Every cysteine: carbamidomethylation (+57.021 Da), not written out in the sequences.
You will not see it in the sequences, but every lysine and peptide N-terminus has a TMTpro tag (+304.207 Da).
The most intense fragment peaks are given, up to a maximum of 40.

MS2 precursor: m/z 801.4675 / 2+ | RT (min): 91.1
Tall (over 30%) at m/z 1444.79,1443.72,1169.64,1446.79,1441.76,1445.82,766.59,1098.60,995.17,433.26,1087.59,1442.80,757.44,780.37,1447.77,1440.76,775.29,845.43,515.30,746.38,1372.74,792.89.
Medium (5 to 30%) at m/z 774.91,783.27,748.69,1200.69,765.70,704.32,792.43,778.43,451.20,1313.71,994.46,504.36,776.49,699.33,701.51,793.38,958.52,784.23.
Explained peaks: 515.30 (y5); 757.44 (y7 +LE); 1098.60 (y11); 1169.64 (y12 +A); 433.26 (b1 +Q); 504.36 (b2 +A); 746.38 (b5 +GNA); 845.43 (b6 +V); 958.52 (b7 +L); 1087.59 (b8 +E); 1200.69 (b9 +L); 1313.71 (b10 +L); 792.89 (precursor-H2O^2)
Hits: {"QAGNAVLELLGGR": "confident"}
Modifications: only the fixed ones
Backbone bonds with an ion: 8 of 12
Precursor neutral mass: 1600.920 Da

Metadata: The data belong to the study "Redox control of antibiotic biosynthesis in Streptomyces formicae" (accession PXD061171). The material is from Streptomyces formicae. Sample details: material: whole-cell biomass; medium: SFM agar; time: 5 days growth. Peptides were produced with trypsin as the protease. Setup: Orbitrap Eclipse, CID. The fragment scans are low resolution (about ±0.5 m/z).